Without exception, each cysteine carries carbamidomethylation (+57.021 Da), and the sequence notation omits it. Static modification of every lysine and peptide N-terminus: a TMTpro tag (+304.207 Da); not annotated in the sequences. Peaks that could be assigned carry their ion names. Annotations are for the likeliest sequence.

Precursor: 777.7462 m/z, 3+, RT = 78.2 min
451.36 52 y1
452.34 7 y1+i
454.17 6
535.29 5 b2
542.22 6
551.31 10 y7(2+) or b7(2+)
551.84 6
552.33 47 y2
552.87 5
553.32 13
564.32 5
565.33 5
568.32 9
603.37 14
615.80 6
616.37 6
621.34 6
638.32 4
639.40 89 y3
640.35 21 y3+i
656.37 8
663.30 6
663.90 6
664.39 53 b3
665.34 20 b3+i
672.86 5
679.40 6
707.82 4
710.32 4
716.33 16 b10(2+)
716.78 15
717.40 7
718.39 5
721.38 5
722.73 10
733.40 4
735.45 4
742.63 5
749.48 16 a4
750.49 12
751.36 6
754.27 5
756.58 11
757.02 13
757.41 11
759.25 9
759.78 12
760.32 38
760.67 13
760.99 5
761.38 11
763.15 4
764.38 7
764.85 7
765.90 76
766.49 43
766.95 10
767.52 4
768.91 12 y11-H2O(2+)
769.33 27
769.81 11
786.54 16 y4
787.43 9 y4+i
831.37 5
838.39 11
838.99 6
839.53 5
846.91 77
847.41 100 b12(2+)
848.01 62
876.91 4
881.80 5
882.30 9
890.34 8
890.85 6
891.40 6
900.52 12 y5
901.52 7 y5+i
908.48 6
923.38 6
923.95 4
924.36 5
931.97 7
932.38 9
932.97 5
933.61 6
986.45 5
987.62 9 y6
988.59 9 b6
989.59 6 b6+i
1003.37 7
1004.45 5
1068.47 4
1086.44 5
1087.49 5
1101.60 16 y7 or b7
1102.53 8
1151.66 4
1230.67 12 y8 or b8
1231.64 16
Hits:
1. TEEIPNLENSNFSTK (0.99)
Modifications: only the fixed ones
Molecular formula: C89[13C]14H165N21[15N]4O35
Calculated monoisotopic mass: 2330.2251 Da
Error: -3.6 ppm
Cleavages seen: 9 of 14
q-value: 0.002
Species: Homo sapiens
Stretches of unproven order: T1-E2, I4-N6, L7-N9

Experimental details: Species of origin: Homo sapiens. Conditions of this sample: strain: Ramos; material: cells; extract: streptavidin enrichment of probe-labelled proteins (protein-directed ABPP); method: TMT multiplex, MS3, Orbitrap; multiplexed conditions: DMSO or competitors FWG-1A, FWG-1B, FWG-2A, FWG-2B (50 µM, 3 h) followed by alkyne probes FWG-3A, FWG-3B, FWG-4A, FWG-4B (10 µM, 1 h); fraction: 06. Digestion protease: trypsin. Fragmentation: CID. MS2 resolution: low (0.5 m/z tolerance).